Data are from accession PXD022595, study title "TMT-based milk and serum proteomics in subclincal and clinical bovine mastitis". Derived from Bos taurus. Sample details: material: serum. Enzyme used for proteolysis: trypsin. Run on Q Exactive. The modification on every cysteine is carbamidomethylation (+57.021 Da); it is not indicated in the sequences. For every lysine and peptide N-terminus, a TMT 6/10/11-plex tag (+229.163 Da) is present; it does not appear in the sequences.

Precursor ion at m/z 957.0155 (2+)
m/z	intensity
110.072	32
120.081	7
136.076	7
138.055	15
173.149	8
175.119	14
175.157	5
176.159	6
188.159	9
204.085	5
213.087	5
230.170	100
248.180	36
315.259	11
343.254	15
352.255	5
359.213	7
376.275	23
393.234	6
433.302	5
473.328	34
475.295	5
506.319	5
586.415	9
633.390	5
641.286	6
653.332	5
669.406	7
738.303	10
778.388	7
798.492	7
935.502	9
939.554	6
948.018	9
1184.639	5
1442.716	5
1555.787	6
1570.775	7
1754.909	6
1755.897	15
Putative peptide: IQEEGTEVELTGK + a sodium ion in place of a proton (+21.982 Da) (site open) (confidence 0.40)
Precursor neutral mass: 1912.016 Da
What each peak is: whole tag = 230.17; a(1) = 315.26; b(1) = 343.25; y(1) = 376.28; y(2) = 433.30; prec-H2O(2+) = 948.02; y(9) = 1184.64; y(11) = 1442.72; y(12) = 1570.78